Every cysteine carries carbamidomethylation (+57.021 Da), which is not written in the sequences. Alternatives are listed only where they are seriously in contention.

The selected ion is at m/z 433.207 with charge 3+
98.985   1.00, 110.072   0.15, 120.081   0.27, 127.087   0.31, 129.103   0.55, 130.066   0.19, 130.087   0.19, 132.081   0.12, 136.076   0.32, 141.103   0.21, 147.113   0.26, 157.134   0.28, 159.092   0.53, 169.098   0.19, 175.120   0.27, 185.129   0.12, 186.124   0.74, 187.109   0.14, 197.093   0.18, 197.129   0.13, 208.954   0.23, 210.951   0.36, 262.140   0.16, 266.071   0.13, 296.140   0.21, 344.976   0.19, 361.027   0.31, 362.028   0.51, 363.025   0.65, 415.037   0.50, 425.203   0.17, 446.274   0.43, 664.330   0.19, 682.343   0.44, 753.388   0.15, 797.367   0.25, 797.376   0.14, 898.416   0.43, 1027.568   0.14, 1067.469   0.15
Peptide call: NVWTN(deam)EKYDK
ID confidence: very strong, 99%
Mods: deamidation on N5; Formula: C58H84N14O20; Share of listed intensity explained: 38%; Bond coverage: 6 of 9; Observed mass: 1296.599 Da; Residues whose order the peaks leave open: N1-W3, E6-K7
Ions assigned: [(129.103, "y1-18"), (130.087, "y1-17"), (136.076, "imm(Y)"), (147.113, "y1"), (159.092, "imm(W)"), (186.124, "a2"), (197.093, "b2-17"), (262.140, "y2"), (425.203, "y3"), (664.330, "y5-18"), (682.343, "y5"), (797.367, "y6"), (898.416, "y7"), (1067.469, "y8-17")]

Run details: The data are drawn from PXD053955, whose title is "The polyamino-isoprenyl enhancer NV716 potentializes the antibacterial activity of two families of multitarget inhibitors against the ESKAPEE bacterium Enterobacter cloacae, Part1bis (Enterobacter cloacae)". Sampled organism(s): Enterobacter cloacae. Experimental condition: strain: ATCC 23355; material: cell lysate; extract: streptavidin enrichment of click-labelled proteins. Proteolysis was carried out with trypsin. Analysis was carried out on Q Exactive Plus. Charge deconvolution was applied to those fragments whose charge was readable.